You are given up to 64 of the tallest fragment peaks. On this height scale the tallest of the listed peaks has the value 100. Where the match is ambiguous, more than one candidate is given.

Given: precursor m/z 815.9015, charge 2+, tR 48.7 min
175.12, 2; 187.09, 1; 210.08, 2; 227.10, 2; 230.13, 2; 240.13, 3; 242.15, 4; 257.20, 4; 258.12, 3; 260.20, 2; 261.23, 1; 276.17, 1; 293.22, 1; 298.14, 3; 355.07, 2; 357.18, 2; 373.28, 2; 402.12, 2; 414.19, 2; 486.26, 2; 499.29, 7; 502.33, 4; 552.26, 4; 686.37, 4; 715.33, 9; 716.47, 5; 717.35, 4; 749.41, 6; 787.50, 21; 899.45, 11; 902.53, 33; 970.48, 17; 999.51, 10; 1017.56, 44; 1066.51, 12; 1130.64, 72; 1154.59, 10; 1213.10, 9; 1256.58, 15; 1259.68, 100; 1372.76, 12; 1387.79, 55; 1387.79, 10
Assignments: 552.26 = y6; 715.33 = y7; 899.45 = y9; 970.48 = y10; 1154.59 = y12
Best hit: YSPEALAALYGSSSSK [0.90]
Formula: C72H111N17O26
Calculated monoisotopic mass: 1629.7886 Da
Observed mass: 1629.788 Da
Apparently also in the isolation window: LQKELDDATLLLTR (2+, m/z 814.96): 175.12 = y1; 242.15 = b2; 499.29 = b4; 502.33 = y4; 787.50 = y7; 902.53 = y8; 1130.64 = y10; 1259.68 = y11

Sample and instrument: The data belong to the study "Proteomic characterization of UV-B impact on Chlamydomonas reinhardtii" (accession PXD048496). Taxon: Chlamydomonas reinhardtii. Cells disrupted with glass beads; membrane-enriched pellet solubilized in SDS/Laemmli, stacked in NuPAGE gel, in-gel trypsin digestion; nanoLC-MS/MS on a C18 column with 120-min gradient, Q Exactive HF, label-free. Experimental condition: material: cells, membrane-enriched pellet; treatment: UV-B; time: 16 h; medium: High Salt Medium. Cleavage enzyme: trypsin. Spectrometer: Q Exactive HF.